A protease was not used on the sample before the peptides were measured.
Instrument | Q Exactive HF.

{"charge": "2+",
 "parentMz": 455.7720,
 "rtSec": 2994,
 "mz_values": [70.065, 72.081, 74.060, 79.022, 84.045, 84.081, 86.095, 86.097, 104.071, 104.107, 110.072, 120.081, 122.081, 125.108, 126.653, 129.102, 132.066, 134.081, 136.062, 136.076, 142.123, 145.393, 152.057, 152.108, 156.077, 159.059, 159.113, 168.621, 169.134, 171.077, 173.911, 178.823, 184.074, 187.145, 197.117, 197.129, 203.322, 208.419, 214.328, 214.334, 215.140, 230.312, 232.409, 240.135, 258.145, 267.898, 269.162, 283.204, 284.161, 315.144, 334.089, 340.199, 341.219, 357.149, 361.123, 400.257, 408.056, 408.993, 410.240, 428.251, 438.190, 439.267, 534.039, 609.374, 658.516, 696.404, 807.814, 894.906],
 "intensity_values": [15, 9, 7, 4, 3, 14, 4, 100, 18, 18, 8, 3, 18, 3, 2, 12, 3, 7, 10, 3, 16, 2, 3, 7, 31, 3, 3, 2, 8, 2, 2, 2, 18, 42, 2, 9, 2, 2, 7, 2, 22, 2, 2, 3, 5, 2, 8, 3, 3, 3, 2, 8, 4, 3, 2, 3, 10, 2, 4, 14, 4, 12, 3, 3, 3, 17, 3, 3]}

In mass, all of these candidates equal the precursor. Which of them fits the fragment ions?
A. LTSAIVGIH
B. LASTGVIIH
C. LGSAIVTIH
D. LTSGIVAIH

Choice D (LTSGIVAIH).

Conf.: 0.99
Annotated peaks: y(1) 156.077, y(2) 269.162, y(3) 340.199, y(4) 439.267, y(6) 609.374, y(7) 696.404, b(2) 215.140, b(2)-H2O 197.129, b(3)-H2O 284.161, a(2) 187.145, internal-SGI-H2O 240.135, internal-SGI 258.145, internal-GIVA 341.219, V immonium 72.081, T immonium 74.060, L/I immonium 86.097, H immonium 110.072